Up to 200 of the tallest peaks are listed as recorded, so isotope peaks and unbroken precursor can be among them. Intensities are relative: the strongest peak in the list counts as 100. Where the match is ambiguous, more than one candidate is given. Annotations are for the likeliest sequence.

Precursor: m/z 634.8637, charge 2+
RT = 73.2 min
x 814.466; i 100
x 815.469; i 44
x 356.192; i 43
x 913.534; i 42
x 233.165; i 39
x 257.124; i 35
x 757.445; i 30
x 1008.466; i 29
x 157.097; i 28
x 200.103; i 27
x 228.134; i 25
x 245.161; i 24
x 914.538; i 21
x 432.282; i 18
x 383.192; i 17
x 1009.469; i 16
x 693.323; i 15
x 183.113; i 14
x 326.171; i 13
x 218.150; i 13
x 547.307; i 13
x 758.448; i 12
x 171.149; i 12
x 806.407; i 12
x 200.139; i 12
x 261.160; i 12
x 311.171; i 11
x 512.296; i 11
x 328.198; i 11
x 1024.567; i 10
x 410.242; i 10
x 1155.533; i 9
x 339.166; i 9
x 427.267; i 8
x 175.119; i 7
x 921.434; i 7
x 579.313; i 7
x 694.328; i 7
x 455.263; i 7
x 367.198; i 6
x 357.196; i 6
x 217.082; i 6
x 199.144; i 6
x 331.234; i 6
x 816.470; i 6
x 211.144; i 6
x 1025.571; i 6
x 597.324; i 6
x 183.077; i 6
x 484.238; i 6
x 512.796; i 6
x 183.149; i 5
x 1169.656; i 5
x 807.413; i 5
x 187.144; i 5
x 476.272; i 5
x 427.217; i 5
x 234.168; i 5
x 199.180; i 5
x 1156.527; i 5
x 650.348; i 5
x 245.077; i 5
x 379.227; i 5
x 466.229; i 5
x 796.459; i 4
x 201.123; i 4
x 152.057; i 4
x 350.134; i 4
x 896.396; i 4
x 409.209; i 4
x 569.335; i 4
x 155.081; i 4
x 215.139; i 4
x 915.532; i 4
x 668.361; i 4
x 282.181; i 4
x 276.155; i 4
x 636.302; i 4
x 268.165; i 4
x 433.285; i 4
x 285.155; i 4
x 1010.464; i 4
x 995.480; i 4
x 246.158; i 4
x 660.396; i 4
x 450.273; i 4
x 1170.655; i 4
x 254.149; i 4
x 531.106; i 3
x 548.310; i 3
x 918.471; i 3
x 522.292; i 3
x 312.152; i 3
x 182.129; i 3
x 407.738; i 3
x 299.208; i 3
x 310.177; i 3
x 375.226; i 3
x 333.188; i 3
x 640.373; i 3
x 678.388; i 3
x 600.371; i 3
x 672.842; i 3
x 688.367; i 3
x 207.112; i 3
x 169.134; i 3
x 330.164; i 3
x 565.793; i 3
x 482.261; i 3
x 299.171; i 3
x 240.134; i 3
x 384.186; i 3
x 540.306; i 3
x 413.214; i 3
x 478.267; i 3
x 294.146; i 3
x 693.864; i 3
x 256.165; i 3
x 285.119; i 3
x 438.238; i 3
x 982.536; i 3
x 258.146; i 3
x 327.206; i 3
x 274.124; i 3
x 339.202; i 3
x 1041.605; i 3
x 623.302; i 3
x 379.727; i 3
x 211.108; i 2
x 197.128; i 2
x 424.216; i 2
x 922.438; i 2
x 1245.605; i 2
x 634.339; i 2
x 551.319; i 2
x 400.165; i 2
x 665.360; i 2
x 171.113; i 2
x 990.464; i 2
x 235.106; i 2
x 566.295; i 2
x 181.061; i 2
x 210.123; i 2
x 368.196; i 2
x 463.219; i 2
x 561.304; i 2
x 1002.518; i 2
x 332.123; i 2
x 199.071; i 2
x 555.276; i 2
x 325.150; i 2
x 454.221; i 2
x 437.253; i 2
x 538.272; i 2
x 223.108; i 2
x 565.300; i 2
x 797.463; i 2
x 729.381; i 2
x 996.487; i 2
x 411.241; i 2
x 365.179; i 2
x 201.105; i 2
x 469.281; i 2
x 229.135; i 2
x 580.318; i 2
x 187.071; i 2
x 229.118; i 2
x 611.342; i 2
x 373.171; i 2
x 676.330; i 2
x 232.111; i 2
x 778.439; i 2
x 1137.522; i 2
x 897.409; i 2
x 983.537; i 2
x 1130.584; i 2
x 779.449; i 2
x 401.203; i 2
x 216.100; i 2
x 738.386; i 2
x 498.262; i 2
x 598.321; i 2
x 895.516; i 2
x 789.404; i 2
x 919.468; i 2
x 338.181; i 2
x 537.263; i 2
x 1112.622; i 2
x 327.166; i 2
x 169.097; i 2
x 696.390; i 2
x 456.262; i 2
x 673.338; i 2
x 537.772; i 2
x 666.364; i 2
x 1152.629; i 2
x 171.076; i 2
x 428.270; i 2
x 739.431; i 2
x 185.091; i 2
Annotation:
y2 +AK 218.150
y3 +I 331.234
y4 +T 432.282
y5 +D 547.307
y6 +L 660.396
y7 +P 757.445
y7^2+ 379.227
y8 +G 814.466
y8^2+ 407.738
y9 +V 913.534
y11 +AQ 1112.622
y12 +G 1169.656
b2 +VG 157.097
b3 +A 228.134
b4 +Q 356.192
b5 +V 455.263
y2-17 201.123
y7-18 739.431
y8-18 796.459
y9-18 895.516
y10-17 1024.567
y10-18^2+ 512.296
y12-17 1152.629
b3-18 210.123
b4-18 338.181
b4-17 339.166
b5-18 437.253
b5-17 438.238
a3 200.139
a4 328.198
a5 427.267
GP internal 155.081
PL-28 internal 183.149
TI-28 internal 187.144
TI-18 internal 197.128
DT-18 internal 199.071
AQ internal 200.103
PL internal 211.144
TI internal 215.139
DT internal 217.082
LD internal 229.118
VGP internal 254.149
GAQ internal 257.124
GPL internal 268.165
QVG internal 285.155
AQV internal 299.171
PLD internal 326.171
LDT internal 330.164
GPLD internal 383.192
DTIA internal 401.203
PLDT internal 427.217
PLDTI internal 540.306
PLDTIA internal 611.342
AQ internal 13C 201.105
b3 13C 229.135
b4 13C 357.196
y7^2+ 13C 379.727
a5 13C 428.270
y4 13C 433.285
b5 13C 456.262
y10-18^2+ 13C 512.796
y5 13C 548.310
y7 13C 758.448
y8-18 13C 797.463
y8 13C 815.469
y8 13C2 816.470
y9 13C 914.538
y10-17 13C 1025.571
y12 13C 1170.655
Interpretation: VGAQVGPLDTIAK
Conf.: confident
Mods: none
Backbone bonds with an ion: 11 of 12
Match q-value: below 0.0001
Species: Ruegeria pomeroyi
Residues the ladder does not order: A12-K13
Likely also present: IFSDLGC(+57.02)TVEK (2+), giving b2 261.160, y2 276.155, y3 375.226, b4 463.219, y4 476.272, y5 636.302, y6 693.323, y7 806.407, y8 921.434, y9 1008.466, y10 1155.533

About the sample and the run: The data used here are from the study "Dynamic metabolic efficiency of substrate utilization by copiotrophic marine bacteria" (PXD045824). The study's record names Alteromonas macleodii and Ruegeria pomeroyi DSS-3. Experimental condition: strain: DSS-3; material: cells; medium: glucose + acetate. Peptides were generated by digestion with trypsin. The instrument used was Orbitrap Fusion.